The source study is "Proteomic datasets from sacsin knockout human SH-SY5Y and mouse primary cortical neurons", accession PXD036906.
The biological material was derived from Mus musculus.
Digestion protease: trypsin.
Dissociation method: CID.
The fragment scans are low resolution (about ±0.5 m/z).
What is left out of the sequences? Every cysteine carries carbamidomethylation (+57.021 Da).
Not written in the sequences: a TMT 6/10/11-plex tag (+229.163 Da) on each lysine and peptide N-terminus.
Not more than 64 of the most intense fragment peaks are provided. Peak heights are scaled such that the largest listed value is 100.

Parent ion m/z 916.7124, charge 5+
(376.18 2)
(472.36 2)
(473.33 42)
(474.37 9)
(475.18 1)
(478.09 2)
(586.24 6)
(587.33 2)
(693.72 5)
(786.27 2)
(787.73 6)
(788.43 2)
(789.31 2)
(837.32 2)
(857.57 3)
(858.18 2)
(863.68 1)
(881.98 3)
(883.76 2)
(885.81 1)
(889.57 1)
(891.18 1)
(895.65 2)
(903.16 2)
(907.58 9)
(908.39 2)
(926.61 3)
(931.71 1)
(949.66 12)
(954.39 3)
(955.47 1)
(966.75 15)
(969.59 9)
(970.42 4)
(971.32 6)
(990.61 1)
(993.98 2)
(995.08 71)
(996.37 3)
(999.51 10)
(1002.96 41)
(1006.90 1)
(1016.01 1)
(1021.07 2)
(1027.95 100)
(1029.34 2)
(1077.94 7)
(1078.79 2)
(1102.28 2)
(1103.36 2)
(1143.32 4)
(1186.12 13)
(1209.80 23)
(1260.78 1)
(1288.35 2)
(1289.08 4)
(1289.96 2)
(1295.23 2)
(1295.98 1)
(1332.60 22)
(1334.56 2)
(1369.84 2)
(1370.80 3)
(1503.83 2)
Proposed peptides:
- DREAKPVPQEQQTLPSVSAEQEVPQPVQAPASLLPK (0.90)
Modifications: only the fixed ones
Calculated monoisotopic mass: 4578.5266 Da
Bonds covered: 9 of 35
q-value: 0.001
Protein match: Uncharacterized protein C1orf198 homolog (Q8C3W1)
Protein positions: 237-272
Taxon: Mus musculus
Observed mass: 4578.526 Da
Order not fixed by the main ion series: D1-Q21, P24-Q28, A31-L33
Identified fragments: y2 (473.33), b23+++ (1002.96), b29+++ (1209.80), b28+++ (1186.12), b22+++ (969.59), y2 isotope (474.37), y3 (586.24), y6 (857.57), b21+++ (926.61), y1 (376.18), y3 isotope (587.33)